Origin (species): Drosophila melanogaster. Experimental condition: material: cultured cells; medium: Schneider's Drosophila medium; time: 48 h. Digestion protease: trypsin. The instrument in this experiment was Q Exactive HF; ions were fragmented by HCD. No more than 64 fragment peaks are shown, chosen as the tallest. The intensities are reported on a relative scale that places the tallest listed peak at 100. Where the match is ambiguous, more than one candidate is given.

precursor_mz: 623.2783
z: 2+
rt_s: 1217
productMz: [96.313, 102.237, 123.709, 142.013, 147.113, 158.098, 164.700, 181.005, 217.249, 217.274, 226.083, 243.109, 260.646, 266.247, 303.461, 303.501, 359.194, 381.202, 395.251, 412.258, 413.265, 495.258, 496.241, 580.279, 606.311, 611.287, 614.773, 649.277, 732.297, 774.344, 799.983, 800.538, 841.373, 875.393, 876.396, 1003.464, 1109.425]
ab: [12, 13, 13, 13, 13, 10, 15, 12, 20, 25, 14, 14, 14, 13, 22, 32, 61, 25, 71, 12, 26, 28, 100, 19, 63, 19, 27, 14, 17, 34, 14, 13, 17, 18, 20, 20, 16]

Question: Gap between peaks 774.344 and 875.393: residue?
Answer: The spacing of 101.049 matches threonine (T), whose residue mass is 101.048.

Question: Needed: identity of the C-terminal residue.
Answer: That is lysine (K).

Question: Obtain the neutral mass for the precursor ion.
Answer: That works out to 1244.542 Da: (m/z − 1.00728) × 2.

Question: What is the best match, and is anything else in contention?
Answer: {"QNQTYDHPDK": 0.99}

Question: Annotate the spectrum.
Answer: 147.113 is y1, 226.083 is b2-NH3, 243.109 is b2, 359.194 is y3, 611.287 is y5, 614.773 is prec-NH3^2, 732.297 is b6-H2O, 774.344 is y6, 875.393 is y7, 876.396 is y7+i